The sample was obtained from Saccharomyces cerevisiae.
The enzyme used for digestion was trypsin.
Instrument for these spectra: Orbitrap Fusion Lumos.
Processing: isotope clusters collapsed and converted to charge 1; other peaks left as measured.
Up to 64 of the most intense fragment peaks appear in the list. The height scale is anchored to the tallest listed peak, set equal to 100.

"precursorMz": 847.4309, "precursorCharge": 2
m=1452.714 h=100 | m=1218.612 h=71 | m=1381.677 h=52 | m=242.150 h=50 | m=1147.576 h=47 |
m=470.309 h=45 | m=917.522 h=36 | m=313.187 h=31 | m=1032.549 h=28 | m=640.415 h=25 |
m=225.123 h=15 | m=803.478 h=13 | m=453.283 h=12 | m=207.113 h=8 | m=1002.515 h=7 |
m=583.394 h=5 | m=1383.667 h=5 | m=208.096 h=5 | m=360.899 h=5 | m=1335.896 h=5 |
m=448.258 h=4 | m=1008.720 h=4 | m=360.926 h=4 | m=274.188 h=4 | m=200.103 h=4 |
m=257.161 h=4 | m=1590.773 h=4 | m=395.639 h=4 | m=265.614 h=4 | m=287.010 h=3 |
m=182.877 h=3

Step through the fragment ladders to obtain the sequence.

The precursor at m/z 847.4309, charge 2+, has a neutral mass of 1692.847 Da.

Start at 19.018 (water plus a proton) and follow the y series from the C-terminus:
y2 274.188: +255.170 = a gap, perhaps R + V
y4 470.309: +196.121 = a gap, perhaps P + V
y5 583.394: +113.085 = L/I
y6 640.415: +57.021 = G
y7 803.478: +163.063 = Y
y8 917.522: +114.044 = N
y9 1032.549: +115.027 = D
y10 1147.576: +115.027 = D
y11 1218.612: +71.036 = A
y12 1381.677: +163.065 = Y
y13 1452.714: +71.037 = A
Whole peptide (MH+) minus the last y ion: 241.14 = a gap, perhaps L/I + Q

Here is the b series, read from the N-terminus and starting from a proton (1.007):
b2 242.150: +241.143 = a gap, perhaps L/I + Q
b3 313.187: +71.037 = A

Partial sequence: {241.143}AYADDNYGL{196.121}{255.170}. I and L are not distinguished.

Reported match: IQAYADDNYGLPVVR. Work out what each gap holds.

The gap of 241.143 is IQ, calculated 241.143.
The gap of 196.121 is PV, calculated 196.121.
The gap of 255.170 is VR, calculated 255.170.
Total: 1692.847 Da calculated, 1692.847 Da from the precursor.

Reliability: firm, 99%
Peaks accounted for:
- QA internal, 200.103
- b2-NH3, 225.123
- b2, 242.150
- y2-NH3, 257.161
- y2, 274.188
- b3, 313.187
- y4-NH3, 453.283
- y4, 470.309
- y5, 583.394
- y6, 640.415
- y7, 803.478
- y8, 917.522
- y9, 1032.549
- y10, 1147.576
- y11, 1218.612
- y12, 1381.677
- y13, 1452.714